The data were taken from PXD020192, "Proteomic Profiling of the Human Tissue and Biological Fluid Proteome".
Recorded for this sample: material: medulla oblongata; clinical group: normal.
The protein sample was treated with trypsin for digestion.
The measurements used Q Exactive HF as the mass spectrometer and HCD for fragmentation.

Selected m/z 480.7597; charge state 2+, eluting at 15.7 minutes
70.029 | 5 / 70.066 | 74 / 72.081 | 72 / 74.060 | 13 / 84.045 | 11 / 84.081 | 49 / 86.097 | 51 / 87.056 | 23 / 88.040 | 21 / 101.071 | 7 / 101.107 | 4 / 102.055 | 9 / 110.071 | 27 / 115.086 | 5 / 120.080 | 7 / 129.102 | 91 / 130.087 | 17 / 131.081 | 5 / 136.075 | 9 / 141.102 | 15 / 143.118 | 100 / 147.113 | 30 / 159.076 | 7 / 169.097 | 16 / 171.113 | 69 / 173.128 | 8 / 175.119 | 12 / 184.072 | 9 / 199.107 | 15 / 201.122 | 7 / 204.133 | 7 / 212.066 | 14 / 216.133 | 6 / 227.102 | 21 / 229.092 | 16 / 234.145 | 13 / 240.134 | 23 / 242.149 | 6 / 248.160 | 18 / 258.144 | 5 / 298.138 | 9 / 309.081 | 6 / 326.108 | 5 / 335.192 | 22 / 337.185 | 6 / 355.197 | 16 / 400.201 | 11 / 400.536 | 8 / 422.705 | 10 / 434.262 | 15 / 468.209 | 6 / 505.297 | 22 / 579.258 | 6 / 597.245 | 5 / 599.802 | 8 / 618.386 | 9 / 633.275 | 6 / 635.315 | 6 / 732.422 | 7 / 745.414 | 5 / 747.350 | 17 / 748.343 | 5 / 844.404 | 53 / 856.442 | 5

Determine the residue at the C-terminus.
That is lysine (K).

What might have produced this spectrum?
NNNLAVTSK
Certainty: 0.99

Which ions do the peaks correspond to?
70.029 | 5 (?) / 70.066 | 74 (?) / 72.081 | 72 (imm(V)) / 74.060 | 13 (imm(T)) / 84.045 | 11 (?) / 84.081 | 49 (imm(K-NH3)) / 86.097 | 51 (imm(L/I)) / 87.056 | 23 (a1) / 88.040 | 21 (?) / 101.071 | 7 (?) / 101.107 | 4 (imm(K)) / 102.055 | 9 (?) / 110.071 | 27 (?) / 115.086 | 5 (?) / 120.080 | 7 (?) / 129.102 | 91 (y1-H2O) / 130.087 | 17 (y1-NH3) / 131.081 | 5 (?) / 136.075 | 9 (?) / 141.102 | 15 (?) / 143.118 | 100 (?) / 147.113 | 30 (y1) / 159.076 | 7 (?) / 169.097 | 16 (?) / 171.113 | 69 (?) / 173.128 | 8 (?) / 175.119 | 12 (?) / 184.072 | 9 (?) / 199.107 | 15 (?) / 201.122 | 7 (?) / 204.133 | 7 (?) / 212.066 | 14 (b2-NH3) / 216.133 | 6 (y2-H2O) / 227.102 | 21 (?) / 229.092 | 16 (b2) / 234.145 | 13 (y2) / 240.134 | 23 (?) / 242.149 | 6 (?) / 248.160 | 18 (?) / 258.144 | 5 (?) / 298.138 | 9 (?) / 309.081 | 6 (?) / 326.108 | 5 (b3-NH3) / 335.192 | 22 (y3) / 337.185 | 6 (?) / 355.197 | 16 (?) / 400.201 | 11 (?) / 400.536 | 8 (?) / 422.705 | 10 (?) / 434.262 | 15 (y4) / 468.209 | 6 (?) / 505.297 | 22 (y5) / 579.258 | 6 (?) / 597.245 | 5 (?) / 599.802 | 8 (?) / 618.386 | 9 (y6) / 633.275 | 6 (?) / 635.315 | 6 (?) / 732.422 | 7 (y7) / 745.414 | 5 (?) / 747.350 | 17 (?) / 748.343 | 5 (?) / 844.404 | 53 (?) / 856.442 | 5 (?)

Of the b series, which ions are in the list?
b2.